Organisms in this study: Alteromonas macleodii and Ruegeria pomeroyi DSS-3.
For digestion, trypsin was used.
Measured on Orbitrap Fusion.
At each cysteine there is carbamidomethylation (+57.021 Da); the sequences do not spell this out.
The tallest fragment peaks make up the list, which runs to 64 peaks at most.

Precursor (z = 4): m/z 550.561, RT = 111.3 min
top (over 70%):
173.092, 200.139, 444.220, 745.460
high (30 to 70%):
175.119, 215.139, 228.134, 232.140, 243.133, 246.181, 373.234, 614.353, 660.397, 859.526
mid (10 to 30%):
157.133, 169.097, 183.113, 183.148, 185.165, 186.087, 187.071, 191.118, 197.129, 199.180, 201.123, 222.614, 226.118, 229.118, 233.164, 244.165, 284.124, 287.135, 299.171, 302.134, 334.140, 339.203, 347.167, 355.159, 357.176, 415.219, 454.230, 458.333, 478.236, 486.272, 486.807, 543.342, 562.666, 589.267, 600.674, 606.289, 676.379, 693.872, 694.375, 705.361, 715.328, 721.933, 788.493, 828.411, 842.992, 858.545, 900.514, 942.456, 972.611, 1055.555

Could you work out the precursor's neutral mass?
The value is 2198.215 Da, the product of (m/z − 1.00728) and 4.

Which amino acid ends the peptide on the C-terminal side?
It is lysine (K).

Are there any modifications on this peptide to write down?
The answer is no.

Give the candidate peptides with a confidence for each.
TANIDDKLQDLIAKSDVIVK, 99%

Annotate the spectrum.
b2 173.09
y8 859.53
y2 246.18
y6 660.40
y7 788.49
int SDV-18 284.12
b3 287.14
y16^2 900.51
y16^3 600.67
y9 972.61
int SDV 302.13
y4 458.33
int SDVI 415.22
y10^2 543.34
y18^3 676.38
int LQD 357.18
int ANI 299.17
y15^2 842.99
y9^2 486.81

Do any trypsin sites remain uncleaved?
2, located after K7 and K14.

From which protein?
Uncharacterized protein (SPO3325, Q5LN87, Ruegeria pomeroyi), residues 115 to 134.